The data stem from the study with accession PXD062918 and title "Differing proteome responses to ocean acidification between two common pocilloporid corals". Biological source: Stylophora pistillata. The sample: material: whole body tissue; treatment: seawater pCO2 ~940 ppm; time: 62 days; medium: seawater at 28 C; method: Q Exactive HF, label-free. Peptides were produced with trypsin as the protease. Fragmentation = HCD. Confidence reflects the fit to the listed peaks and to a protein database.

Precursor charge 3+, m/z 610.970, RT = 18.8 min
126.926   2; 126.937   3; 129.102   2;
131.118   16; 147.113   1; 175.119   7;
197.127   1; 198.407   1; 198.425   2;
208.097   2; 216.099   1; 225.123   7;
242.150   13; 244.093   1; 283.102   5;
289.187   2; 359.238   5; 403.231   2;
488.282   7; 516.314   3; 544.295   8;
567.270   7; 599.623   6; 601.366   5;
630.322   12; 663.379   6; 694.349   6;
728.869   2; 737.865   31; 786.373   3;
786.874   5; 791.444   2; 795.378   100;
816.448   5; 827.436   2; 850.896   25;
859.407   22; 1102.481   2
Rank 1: LQDSQGDRDSQIEALR [99%]
Mods: none | Formula: C73H123N25O30 | Cleavages seen: 11 of 15 | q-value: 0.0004 | Neutral mass: 1829.888 Da | Stretches of unproven order: G6-D7, R8-S10, A14-L15
Fragment ions: 175.119 y1; 216.099 int SQ; 225.123 b2-NH3; 242.150 b2; 244.093 int QD; 359.238 y3; 488.282 y4; 544.295 y9^2; 601.366 y5; 630.322 y11^2; 694.349 y12^2; 737.865 y13^2; 786.373 y14-H2O^2; 786.874 y14-H2O^2+i; 795.378 y14^2; 850.896 y15-NH3^2; 859.407 y15^2; 1102.481 b10